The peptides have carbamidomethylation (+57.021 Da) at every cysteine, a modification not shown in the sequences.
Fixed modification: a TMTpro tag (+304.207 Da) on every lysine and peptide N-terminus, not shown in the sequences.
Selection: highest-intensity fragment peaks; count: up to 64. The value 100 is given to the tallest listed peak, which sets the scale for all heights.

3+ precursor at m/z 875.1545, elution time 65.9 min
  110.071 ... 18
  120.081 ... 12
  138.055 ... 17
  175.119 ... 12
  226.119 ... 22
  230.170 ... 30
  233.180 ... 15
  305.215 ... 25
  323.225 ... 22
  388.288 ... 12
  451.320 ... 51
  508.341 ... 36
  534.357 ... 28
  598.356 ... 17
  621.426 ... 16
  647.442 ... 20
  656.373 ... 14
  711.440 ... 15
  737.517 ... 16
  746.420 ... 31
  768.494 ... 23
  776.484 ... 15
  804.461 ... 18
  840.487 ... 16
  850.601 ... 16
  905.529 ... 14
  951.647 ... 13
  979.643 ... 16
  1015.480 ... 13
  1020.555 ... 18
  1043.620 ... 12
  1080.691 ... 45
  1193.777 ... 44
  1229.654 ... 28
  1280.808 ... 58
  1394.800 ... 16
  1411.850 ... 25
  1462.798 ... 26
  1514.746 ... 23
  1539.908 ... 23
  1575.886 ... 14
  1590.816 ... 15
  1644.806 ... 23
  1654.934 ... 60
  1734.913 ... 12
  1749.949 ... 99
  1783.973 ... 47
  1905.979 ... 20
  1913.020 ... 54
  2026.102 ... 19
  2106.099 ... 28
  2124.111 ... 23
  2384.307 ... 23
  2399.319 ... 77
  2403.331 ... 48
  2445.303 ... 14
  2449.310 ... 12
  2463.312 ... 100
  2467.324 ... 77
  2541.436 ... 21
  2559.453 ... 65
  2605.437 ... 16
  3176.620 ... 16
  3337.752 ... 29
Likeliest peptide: KLTELSMQDEELM[+15.9949]K
ID confidence: 99%
Alternatives: none found
Molecular formula: C95[13C]21H198N20[15N]6O36S2 | Theoretical neutral mass: 2622.4430 Da | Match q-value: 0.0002 | Precursor neutral mass: 2622.442 Da | Order not fixed by the main ion series: none
Peak assignments: 1654.934: b9 | 1280.808: b6 | 1913.020: b11 | 451.320: y1 | 1783.973: b10 | 1080.691: b4 | 1193.777: b5 | 534.357: y2-CH4SO | 305.215: whole tag | 1411.850: b7 | 1539.908: b8 | 647.442: y3-CH4SO | 2026.102: b12 | 1020.555: y6-CH4SO | 598.356: y2 | 840.487: y4 | 850.601: b2 | 737.517: b1 | 711.440: y3 | 776.484: y4-CH4SO | 905.529: y5-CH4SO | 951.647: b3

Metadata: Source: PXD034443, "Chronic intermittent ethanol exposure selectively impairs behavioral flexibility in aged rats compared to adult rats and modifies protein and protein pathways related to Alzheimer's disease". Source species: Rattus norvegicus. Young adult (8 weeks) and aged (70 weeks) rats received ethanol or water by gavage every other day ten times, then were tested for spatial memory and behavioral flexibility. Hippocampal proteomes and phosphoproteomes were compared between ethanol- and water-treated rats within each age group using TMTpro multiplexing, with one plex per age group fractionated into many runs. Conditions of this sample: material: hippocampus; time: aged (70 weeks old at start); tmt mix: ethanol gavage and water gavage rats; fraction: 4. For digestion, trypsin was used. Tandem mass spectra were obtained on Q Exactive HF.